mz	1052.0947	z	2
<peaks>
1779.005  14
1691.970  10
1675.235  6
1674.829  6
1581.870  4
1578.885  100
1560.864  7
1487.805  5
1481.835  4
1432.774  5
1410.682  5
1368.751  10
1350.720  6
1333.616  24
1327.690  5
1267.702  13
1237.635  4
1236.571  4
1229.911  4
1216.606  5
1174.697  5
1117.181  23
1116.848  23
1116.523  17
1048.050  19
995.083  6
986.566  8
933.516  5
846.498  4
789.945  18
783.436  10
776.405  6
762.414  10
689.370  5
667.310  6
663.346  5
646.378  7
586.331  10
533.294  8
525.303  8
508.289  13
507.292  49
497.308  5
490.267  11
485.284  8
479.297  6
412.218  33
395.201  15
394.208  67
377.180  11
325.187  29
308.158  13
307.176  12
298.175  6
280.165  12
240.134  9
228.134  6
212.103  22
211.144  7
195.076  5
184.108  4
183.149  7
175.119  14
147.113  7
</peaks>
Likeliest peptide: NPLSLPLTGLSNLHLKEEK
Assignment confidence: 0.99
Mods: none
Chemical formula: C94H159N25O29
Monoisotopic mass: 2102.1736 Da
Matched intensity: 63%
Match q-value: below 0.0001
Protein: RNA helicase (Ddx19b, Q8BZY3)
Neutral mass: 2102.175 Da
Order not fixed by the main ion series: N1-P2, G9-L13, K16-E18
Assigned peaks: 147.113: y1, 183.149: int(PL-CO), 184.108: a2, 195.076: b2-NH3, 211.144: int(PL), 212.103: b2, 228.134: int(NL), 280.165: int(PLS-H2O), 298.175: int(PLS), 307.176: b3-H2O, 308.158: b3-NH3, 325.187: b3, 394.208: b4-H2O, 412.218: b4, 497.308: a5, 507.292: b5-H2O, 508.289: int(HLKE), 525.303: b5, 533.294: y4, 646.378: y5, 783.436: y6, 789.945: y14++, 986.566: y18-NH3++, 1267.702: y11, 1368.751: y12, 1481.835: y13, 1560.864: y14-H2O, 1578.885: y14, 1691.970: y15, 1779.005: y16

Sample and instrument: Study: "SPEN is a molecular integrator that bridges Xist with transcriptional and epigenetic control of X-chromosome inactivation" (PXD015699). The sample was prepared from Mus musculus. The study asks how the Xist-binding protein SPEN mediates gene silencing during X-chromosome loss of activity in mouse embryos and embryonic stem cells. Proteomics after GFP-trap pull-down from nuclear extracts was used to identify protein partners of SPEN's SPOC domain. Experimental condition: material: nuclear extract; extract: GFP-trap immunoprecipitate. The digesting enzyme was trypsin. Acquired on Q Exactive HF-X with HCD.